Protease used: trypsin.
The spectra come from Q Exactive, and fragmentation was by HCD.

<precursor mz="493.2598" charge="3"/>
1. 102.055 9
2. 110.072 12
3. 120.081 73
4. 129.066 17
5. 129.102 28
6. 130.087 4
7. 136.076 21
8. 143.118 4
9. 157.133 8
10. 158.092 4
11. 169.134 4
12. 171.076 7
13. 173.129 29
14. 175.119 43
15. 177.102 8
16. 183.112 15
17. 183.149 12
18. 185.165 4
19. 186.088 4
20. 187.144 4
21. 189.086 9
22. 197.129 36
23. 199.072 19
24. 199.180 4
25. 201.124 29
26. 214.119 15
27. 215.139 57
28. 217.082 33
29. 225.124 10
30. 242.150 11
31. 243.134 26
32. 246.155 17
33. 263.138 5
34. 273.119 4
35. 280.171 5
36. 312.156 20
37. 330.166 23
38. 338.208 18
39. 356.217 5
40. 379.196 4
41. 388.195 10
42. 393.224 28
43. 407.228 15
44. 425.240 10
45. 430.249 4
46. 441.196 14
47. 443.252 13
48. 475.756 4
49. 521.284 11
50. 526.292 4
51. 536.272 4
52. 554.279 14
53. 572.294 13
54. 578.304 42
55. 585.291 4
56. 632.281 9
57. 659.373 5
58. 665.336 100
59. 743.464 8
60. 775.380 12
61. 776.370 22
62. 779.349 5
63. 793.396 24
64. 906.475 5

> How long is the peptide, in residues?
13 residues.

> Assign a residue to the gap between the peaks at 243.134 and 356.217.
Observed difference: 113.083. Matching residue: leucine or isoleucine (L/I). Residue mass: 113.084.

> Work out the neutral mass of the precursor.
Mass (neutral) 1476.758 Da, computed as (m/z − 1.00728) × 3.

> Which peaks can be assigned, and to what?
175.119  y(1)+
246.155  y(2)+
393.224  y(3)+
521.284  y(4)+
578.304  y(5)+
665.336  y(6)+
793.396  y(7)+
906.475  y(8)+
243.134  b(2)+
356.217  b(3)+
443.252  b(4)+
572.294  b(5)+
158.092  y(1)-NH3+
775.380  y(7)-H2O+
776.370  y(7)-NH3+
388.195  y(7)-H2O++
225.124  b(2)-H2O+
338.208  b(3)-H2O+
425.240  b(4)-H2O+
554.279  b(5)-H2O+
102.055  a(1)+
215.139  a(2)+
173.129  LS-CO internal
183.112  LS-H2O internal
186.088  GQ internal
189.086  SE-CO internal
199.072  SE-H2O internal
201.124  LS internal
217.082  SE internal
242.150  IQ internal
273.119  QSG internal
312.156  LSE-H2O internal
330.166  LSE internal
120.081  imm F

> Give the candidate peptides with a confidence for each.
#1 EILSEIQSGQFAR: 99%

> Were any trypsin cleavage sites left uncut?
Missed cleavages: none.

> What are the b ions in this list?
b2, b3, b4 and b5.

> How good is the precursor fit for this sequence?
Compared with the calculated m/z (493.2597), the error amounts to +0.2 ppm.

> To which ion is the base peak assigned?
The signal at m/z 665.336 is annotated y(6)+: the last 6 residues (SGQFAR), charge 1+.